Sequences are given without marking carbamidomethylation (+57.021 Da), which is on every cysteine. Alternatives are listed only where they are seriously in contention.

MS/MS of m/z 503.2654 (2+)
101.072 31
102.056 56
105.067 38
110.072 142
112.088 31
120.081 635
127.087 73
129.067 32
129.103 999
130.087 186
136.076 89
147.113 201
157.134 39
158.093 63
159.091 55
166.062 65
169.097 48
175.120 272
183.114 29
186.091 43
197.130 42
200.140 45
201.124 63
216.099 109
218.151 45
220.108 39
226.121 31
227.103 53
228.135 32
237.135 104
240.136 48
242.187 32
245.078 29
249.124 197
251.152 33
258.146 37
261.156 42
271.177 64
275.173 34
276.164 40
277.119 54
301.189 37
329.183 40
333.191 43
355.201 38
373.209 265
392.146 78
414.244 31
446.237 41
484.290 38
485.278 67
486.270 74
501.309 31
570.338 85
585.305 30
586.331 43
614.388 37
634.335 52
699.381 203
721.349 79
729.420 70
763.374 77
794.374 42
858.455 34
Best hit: FEDLKPEK (prob. 0.99)
Chemical formula: C46H72N10O15
Calculated monoisotopic mass: 1004.5179 Da
Mass error: -1.6 ppm
Share of listed intensity explained: 50%
Bonds covered: 6 of 7
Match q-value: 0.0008
From protein: T-complex protein 1 subunit epsilon (NCU03980, Q7RXK1)
Taxon: Neurospora crassa
Precursor neutral mass: 1004.516 Da
Order not fixed by the main ion series: P6-E7
Marked peaks:
imm(E) 102.056
imm(F) 120.081
y1-18 129.103
y1-17 130.087
y1 147.113
a2 249.124
y2-18 258.146
b2 277.119
y3-18 355.201
y3 373.209
b3 392.146
y4 501.309
y5 614.388
y6 729.420
y7 858.455

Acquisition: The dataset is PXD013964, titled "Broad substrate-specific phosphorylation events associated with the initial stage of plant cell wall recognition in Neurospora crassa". In terms of species, the sample is from Neurospora crassa. Conditions of this sample: strain: FGSC 2489; genotype: wild type; medium: Vogel's salts, pre-grown on 2% sucrose; treatment: D-xylose; dose: 2 mM; time: 2 minute. Protease: trypsin. Tandem mass spectra were obtained on Q Exactive.